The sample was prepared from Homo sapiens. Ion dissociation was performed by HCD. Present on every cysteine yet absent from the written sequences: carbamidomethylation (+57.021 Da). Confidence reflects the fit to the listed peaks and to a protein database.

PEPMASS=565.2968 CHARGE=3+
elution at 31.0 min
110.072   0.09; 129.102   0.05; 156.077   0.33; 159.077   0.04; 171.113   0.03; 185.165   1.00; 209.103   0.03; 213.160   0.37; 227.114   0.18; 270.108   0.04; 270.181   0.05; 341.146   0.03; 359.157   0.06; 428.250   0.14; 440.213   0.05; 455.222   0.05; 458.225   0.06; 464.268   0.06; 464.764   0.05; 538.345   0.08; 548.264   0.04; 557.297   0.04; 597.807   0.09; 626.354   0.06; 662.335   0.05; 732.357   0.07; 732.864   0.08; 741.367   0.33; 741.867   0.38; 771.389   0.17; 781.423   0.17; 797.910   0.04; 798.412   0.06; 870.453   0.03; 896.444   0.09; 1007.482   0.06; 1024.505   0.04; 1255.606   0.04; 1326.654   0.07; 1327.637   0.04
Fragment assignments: 156.08 is y1 +H, 227.11 is y2 +A, 455.22 is y4 +VE, 781.42 is y7 +PTK, 896.44 is y8 +D, 1024.51 is y9 +Q, 597.81 is y11++ +AV, 662.34 is y12++ +E, 741.37 is y14++ +GT, 797.91 is y15++ +L, 213.16 is b2 +VL, 270.18 is b3 +G, 209.10 is y2-H2O, 440.21 is y8-NH3++, 1007.48 is y9-NH3, 732.36 is y14-H2O++, 732.86 is y14-NH3++, 185.17 is a2, 159.08 is int. GT, 171.11 is int. LG, 341.15 is int. QDP, 359.16 is int. GTEA, 428.25 is int. KVEA, 626.35 is int. PTKVEA, 110.07 is immonium H, 741.87 is y14++ isotope, 798.41 is y15++ isotope
Hits:
* VLGTEAVQDPTKVEAH 99%
Elemental formula: C73H120N20O26; Calculated mass: 1692.8683 Da; Mass error: +0.2 ppm; Matched intensity: 84%; Bonds covered: 11 of 15; Organism: Homo sapiens; Neutral mass: 1692.869 Da; Residues the ladder does not order: A6-V7, P10-K12, V13-E14